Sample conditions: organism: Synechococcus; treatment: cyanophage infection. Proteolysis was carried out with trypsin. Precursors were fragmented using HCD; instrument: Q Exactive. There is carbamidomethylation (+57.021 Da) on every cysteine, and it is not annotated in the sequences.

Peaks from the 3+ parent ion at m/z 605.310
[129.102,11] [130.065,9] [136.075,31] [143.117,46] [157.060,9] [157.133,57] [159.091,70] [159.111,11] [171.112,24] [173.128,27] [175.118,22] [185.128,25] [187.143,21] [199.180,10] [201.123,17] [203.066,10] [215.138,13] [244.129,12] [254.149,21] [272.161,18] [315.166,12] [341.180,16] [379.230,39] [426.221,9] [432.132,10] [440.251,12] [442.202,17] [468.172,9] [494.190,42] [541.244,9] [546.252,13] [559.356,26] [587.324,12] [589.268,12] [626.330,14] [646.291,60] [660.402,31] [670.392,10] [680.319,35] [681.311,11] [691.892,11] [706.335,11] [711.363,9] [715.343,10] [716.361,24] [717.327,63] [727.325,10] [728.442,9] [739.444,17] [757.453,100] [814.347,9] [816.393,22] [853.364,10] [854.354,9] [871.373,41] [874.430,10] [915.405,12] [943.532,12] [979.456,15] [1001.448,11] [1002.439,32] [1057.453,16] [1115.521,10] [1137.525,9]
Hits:
- GITITAAAISTSWN[Deamidated]NHR | confident
PTMs: deamidation on N14
Theoretical neutral mass: 1812.9119 Da
Intensity explained: 24%
Measured neutral mass: 1812.908 Da
Peak annotations: {"y1 +R": 175.118, "y3 +NH": 426.221, "y4 +N[Deamidated]": 541.244, "y5 +W": 727.325, "y7 +TS": 915.405, "y8 +S": 1002.439, "y9 +I": 1115.521, "y13²⁺": 715.343, "b2 +GI": 171.112, "b3 +T": 272.161, "y13-H2O²⁺": 706.335, "b3-H2O": 254.149, "a2": 143.117, "int TAA": 244.129, "int TAAA": 315.166, "imm W": 159.091}